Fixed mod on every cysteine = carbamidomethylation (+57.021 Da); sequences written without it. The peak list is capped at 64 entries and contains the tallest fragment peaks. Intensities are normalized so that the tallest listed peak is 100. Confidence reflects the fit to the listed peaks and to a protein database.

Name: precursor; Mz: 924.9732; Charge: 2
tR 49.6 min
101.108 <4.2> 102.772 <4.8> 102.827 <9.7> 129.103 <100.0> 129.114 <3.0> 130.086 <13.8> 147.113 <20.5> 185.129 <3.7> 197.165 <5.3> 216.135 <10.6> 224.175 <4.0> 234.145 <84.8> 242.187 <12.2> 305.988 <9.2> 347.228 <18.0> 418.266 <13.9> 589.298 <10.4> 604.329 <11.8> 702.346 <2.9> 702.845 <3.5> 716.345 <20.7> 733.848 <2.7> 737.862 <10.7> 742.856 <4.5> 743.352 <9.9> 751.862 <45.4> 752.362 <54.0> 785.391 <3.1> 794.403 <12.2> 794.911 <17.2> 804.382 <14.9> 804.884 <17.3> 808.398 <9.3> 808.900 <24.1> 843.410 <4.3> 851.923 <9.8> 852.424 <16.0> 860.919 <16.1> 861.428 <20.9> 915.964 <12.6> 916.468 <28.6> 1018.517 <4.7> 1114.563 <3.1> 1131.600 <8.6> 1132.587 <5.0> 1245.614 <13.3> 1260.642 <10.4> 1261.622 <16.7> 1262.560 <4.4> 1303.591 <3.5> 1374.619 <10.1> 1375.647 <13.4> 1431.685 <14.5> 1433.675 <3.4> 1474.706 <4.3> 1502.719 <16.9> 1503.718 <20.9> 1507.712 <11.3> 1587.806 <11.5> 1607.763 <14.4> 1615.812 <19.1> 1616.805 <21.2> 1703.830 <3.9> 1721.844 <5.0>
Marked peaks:
y1 147.113
y2 234.145
y3 347.228
y4 418.266
y6 604.329
y9 1018.517
y10 1131.600
y11 1260.642
y14 1607.763
y14++ 804.382
y15++ 860.919
b2 242.187
b5 589.298
b10 1245.614
b12 1431.685
b12++ 716.345
b13 1502.719
b13++ 751.862
b14 1615.812
b14++ 808.398
b15++ 851.923
y1-H2O 129.103
y1-NH3 130.086
y2-H2O 216.135
y10-NH3 1114.563
y15-NH3 1703.830
b2-H2O 224.175
b13-H2O++ 742.856
b13-NH3++ 743.352
b15-NH3++ 843.410
a1 101.108
a14 1587.806
precursor-H2O++ 915.964
precursor-NH3++ 916.468
int(AI) 185.129
Imm-R 129.114
b13++ 13C 752.362
y14++ 13C 804.884
b15++ 13C 852.424
y15++ 13C 861.428
b13 13C 1503.718
b14 13C 1616.805
Call: KLTMDEIREEGEAISK
Reliability: high
Chemical formula: C77H133N21O29S; Share of listed intensity explained: 81%; Cleavages seen: 10 of 15; Measured neutral mass: 1847.932 Da; Residues the ladder does not order: T3-D5, R8-E10, G11-E12

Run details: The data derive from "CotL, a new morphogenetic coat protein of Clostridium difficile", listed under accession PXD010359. Biological source: Clostridioides difficile 630. The sample: strain: 630; material: spores; extract: total spore proteins, urea 8 M. For digestion, trypsin was used. Measured on Q Exactive HF (HCD).